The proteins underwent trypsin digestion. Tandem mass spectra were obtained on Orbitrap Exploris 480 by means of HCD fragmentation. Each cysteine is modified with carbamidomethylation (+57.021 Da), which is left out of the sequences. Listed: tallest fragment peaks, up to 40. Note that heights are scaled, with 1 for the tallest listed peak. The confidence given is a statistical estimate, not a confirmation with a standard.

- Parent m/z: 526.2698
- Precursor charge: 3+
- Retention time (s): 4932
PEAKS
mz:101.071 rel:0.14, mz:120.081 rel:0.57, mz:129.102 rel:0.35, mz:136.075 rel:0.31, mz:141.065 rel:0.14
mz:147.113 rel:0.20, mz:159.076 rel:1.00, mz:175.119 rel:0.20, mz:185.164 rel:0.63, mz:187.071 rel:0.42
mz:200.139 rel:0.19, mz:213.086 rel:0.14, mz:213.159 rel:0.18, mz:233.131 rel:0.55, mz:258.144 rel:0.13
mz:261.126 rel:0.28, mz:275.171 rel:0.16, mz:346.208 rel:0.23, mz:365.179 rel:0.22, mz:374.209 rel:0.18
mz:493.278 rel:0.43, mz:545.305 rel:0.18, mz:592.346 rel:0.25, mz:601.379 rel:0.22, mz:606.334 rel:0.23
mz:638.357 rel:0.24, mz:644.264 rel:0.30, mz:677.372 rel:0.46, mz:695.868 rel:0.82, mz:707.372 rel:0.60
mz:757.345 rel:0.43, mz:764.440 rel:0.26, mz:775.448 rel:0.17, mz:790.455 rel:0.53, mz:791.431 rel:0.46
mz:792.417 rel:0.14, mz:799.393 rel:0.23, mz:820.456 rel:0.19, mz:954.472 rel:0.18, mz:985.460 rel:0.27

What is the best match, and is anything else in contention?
{"DADGREILDVFAQK": 0.99}

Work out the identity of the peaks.
147.113: y1
275.171: y2
346.208: y3
493.278: y4
592.346: y5
707.372: y6
820.456: y7
638.357: y11(2+)
695.868: y12(2+)
187.071: b2
644.264: b6
757.345: b7
985.460: b9
129.102: y1-H2O
258.144: y2-NH3
159.076: a2
101.071: imm Q
120.081: imm F

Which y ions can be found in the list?
y1, y2, y3, y4, y5, y6, y7, y11 and y12.

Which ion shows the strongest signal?
The ion observed at m/z 159.076 is a2. It represents the first 2 residues (DA), charge 1+, minus CO.